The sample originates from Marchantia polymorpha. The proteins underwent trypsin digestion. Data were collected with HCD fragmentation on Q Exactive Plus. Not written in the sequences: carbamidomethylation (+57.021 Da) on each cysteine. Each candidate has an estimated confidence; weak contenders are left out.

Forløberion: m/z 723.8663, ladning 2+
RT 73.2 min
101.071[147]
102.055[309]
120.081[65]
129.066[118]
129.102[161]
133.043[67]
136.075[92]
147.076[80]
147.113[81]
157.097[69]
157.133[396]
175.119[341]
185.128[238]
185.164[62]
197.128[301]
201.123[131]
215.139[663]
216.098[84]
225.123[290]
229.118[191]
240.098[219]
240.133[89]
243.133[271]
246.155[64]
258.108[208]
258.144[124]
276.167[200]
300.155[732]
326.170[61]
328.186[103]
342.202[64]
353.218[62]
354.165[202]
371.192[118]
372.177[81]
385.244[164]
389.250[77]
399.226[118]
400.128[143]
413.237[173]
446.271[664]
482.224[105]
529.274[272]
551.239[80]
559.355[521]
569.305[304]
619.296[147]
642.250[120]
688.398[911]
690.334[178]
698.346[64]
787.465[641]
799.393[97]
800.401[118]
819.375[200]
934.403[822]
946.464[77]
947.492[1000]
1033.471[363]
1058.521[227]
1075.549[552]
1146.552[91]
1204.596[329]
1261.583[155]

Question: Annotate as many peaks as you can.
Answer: y1 +R at 175.119 | y2 +T at 276.167 | y3 +L at 389.250 | y4 +G at 446.271 | y5 +L at 559.355 | y6 +E at 688.398 | y7 +V at 787.465 | y8 +C at 947.492 | y9 +Q at 1075.549 | y10 +E at 1204.596 | b2 +EL at 243.133 | b3 +E at 372.177 | y9-NH3 at 1058.521 | y9-H2O++ at 529.274 | b2-H2O at 225.123 | b3-H2O at 354.165 | b4-H2O at 482.224 | b5-H2O at 642.250 | a1 at 102.055 | a2 at 215.139 | internal VE-CO at 201.123 | internal VE at 229.118 | internal EQ-H2O at 240.098 | internal EQ at 258.108 | internal ELG at 300.155 | internal VEL at 342.202 | internal LEQ at 371.192 | internal LGLT at 385.244 | internal VELG at 399.226 | internal ELGL at 413.237 | immonium Q at 101.071 | immonium C(cam) at 133.043

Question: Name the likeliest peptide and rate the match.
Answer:
- ELEQCVELGLTR (confidence 0.99)